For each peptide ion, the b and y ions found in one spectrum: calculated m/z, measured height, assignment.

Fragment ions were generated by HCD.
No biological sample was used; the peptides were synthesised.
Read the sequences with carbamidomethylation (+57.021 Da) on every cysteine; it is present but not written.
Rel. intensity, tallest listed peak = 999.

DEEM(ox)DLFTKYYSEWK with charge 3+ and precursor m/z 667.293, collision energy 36
147.113 491 y1
245.077 653 b2
333.192 999 y2
462.235 35 y3
502.248 114 y7(2+)
549.267 479 y4
552.772 50 y8(2+)
626.306 153 y9(2+)
636.182 37 b5
682.848 114 y10(2+)
712.330 610 y5
740.361 131 y11(2+)
875.393 911 y6
878.400 49 y13(2+)
1003.488 334 y7
1104.536 380 y8
1251.604 259 y9

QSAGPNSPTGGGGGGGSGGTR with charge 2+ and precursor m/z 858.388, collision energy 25
175.119 67 y1
216.098 76 b2
287.135 72 b3
333.188 35 y3
344.156 99 b4
390.210 81 y4
477.242 47 y5
534.263 52 y6
537.750 84 y14(2+)
555.252 68 b6
581.266 60 y15(2+)
591.284 60 y7
642.284 134 b7
648.306 99 y8
686.814 414 y17(2+)
705.327 102 y9
715.324 627 y18(2+)
750.843 480 y19(2+)
762.349 183 y10
794.359 99 y20(2+)
819.370 189 y11
840.385 111 b9
876.392 298 y12
954.428 28 b11
977.440 124 y13
1074.492 999 y14
1161.524 311 y15
1275.567 33 y16
1372.620 121 y17
1429.641 88 y18

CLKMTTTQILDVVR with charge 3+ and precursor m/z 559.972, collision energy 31
175.119 319 y1
274.122 111 b2
274.187 32 y2
373.256 344 y3
472.282 62 y8(2+)
482.733 57 b8(2+)
488.283 672 y4
533.257 51 b4
601.367 999 y5
634.305 62 b5
653.331 34 b11(2+)
714.451 505 y6
735.353 115 b6
836.400 43 b7
842.509 151 y7
964.459 218 b8

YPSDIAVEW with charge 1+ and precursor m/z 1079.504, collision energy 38
205.097 55 y1
261.123 283 b2
334.140 11 y2
348.155 132 b3
433.208 7 y3
463.182 999 b4
576.266 133 b5
647.304 115 b6
746.372 10 b7
875.415 5 b8

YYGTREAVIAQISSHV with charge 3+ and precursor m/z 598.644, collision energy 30
118.086 163 y1
255.145 392 y2
327.134 123 b2
342.177 185 y3
421.196 78 b7(2+)
429.209 677 y4
470.730 121 b8(2+)
542.293 722 y5
670.352 405 y6
734.399 993 y14(2+)
741.389 770 y7
815.931 373 y15(2+)
841.384 319 b7
940.452 999 b8
1053.536 305 b9
1124.573 209 b10

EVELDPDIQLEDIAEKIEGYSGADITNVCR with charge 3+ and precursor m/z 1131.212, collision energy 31
175.119 271 y1
229.118 744 b2
335.150 193 y2
358.161 999 b3
548.261 78 y4
586.272 165 b5
649.309 273 y5
762.393 445 y6
877.420 100 y7
948.457 61 y8
1005.478 340 y9
1092.510 397 y10
1312.595 320 y12
1403.682 81 y25(2+)
1441.638 325 y13
1554.722 187 y14

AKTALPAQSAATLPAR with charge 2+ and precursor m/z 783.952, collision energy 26
200.139 62 b2
301.187 31 b3
343.209 55 y3
372.224 58 b4
456.293 10 y4
485.308 319 b5
541.801 36 y11(2+)
557.341 10 y5
582.361 8 b6
598.343 27 y12(2+)
628.378 8 y6
653.398 8 b7
684.386 10 y14(2+)
699.415 17 y7
748.433 10 y15(2+)
781.457 24 b8
786.447 35 y8
868.489 8 b9
914.505 23 y9
985.543 29 y10
1082.595 999 y11
1111.611 7 b12
1195.679 65 y12
1224.695 26 b13
1266.716 44 y13
1367.764 61 y14

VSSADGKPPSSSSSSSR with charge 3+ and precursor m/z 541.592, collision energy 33
175.119 149 y1
187.108 285 b2
436.215 46 y4
441.202 60 y9(2+)
489.728 655 y10(2+)
523.247 135 y5
582.286 151 y12(2+)
610.279 73 y6
639.800 306 y13(2+)
675.318 141 y14(2+)
697.311 60 y7
718.834 376 y15(2+)
762.350 317 y16(2+)
881.396 121 y9
978.449 999 y10

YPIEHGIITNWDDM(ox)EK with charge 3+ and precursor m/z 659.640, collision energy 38
147.113 999 y1
261.123 314 b2
276.155 231 y2
320.658 212 b5(2+)
349.169 316 b6(2+)
423.191 356 y3
462.253 52 b8(2+)
503.250 80 b4
538.218 489 y4
640.309 142 b5
653.245 600 y5
697.330 824 b6
810.414 621 b7
839.324 264 y6
923.499 136 b8
953.367 165 y7
1054.415 168 y8

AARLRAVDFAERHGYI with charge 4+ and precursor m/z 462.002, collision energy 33
132.102 223 y1
246.829 4 b7(3+)
284.688 50 b5(2+)
295.165 50 y2
299.183 15 b3
320.206 8 b6(2+)
323.177 10 y5(2+)
352.187 4 y3
369.740 15 b7(2+)
427.254 628 b8(2+)
452.921 196 b12(3+)
496.751 17 y8(2+)
498.608 170 b13(3+)
500.788 116 b9(2+)
517.615 999 b14(3+)
536.307 46 b10(2+)
571.969 396 b15(3+)
600.828 73 b11(2+)
645.347 19 y5
678.878 63 b12(2+)
774.389 22 y6
775.919 14 b14(2+)
845.426 11 y7

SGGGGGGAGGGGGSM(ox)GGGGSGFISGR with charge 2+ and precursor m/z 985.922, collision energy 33
145.061 34 b2
175.119 177 y1
202.082 31 b3
232.140 368 y2
259.104 50 b4
316.125 52 b5
319.172 999 y3
373.147 51 b6
430.168 54 b7
432.257 388 y4
501.205 96 b8
558.227 43 b9
579.325 131 y5
593.269 10 y13(2+)
615.248 34 b10
636.346 273 y6
672.270 25 b11
678.802 18 y16(2+)
707.312 14 y17(2+)
723.378 144 y7
729.291 29 b12
735.823 33 y18(2+)
771.342 17 y19(2+)
780.400 194 y8
786.312 21 b13
799.852 16 y20(2+)
837.421 235 y9
873.345 27 b14
885.385 21 y23(2+)
894.443 218 y10
942.406 14 y25(2+)
951.464 562 y11
1020.380 21 b15
1098.500 80 y12
1185.532 60 y13
1242.553 82 y14
1299.575 98 y15
1356.596 108 y16
1413.618 101 y17
1470.639 189 y18
1541.676 30 y19
1598.698 21 y20

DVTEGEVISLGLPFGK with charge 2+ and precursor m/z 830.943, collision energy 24
147.113 39 y1
204.134 107 y2
215.103 135 b2
316.150 164 b3
351.203 55 y3
445.193 87 b4
448.255 999 y4
502.214 42 b5
561.340 161 y5
618.361 413 y6
631.257 251 b6
723.896 190 y14(2+)
730.325 293 b7
731.445 118 y7
818.477 565 y8
843.409 163 b8
930.441 65 b9
931.561 593 y9
1030.630 347 y10
1043.526 43 b10
1100.547 151 b11
1159.672 102 y11
1213.631 77 b12
1216.694 379 y12
1345.736 117 y13
1446.784 96 y14

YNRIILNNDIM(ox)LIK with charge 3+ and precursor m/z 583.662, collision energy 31
147.113 388 y1
260.197 200 y2
274.153 92 b4(2+)
278.114 23 b2
317.204 262 y5(2+)
330.695 142 b5(2+)
373.281 112 y3
434.215 259 b3
444.259 39 b7(2+)
520.316 299 y4
545.302 52 y9(2+)
547.299 624 b4
558.793 60 b9(2+)
633.400 409 y5
658.386 25 y11(2+)
660.383 999 b5
736.437 31 y12(2+)
748.427 291 y6
773.467 458 b6
793.458 77 y13(2+)
862.470 271 y7
887.510 212 b7
976.513 279 y8
1001.553 25 b8
1089.597 78 y9
1116.580 80 b9

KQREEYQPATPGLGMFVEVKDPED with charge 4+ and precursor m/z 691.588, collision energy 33
134.045 378 y1
360.140 467 y3
475.167 193 y4
481.738 112 b7(2+)
519.267 124 b14(3+)
603.262 374 y5
616.307 414 b10(2+)
693.344 436 b12(2+)
702.330 360 y6
718.342 275 y13(2+)
778.397 999 b14(2+)
831.373 549 y7
843.917 716 b15(2+)
917.451 145 b16(2+)
930.441 252 y8
962.469 230 b7
1231.607 236 b10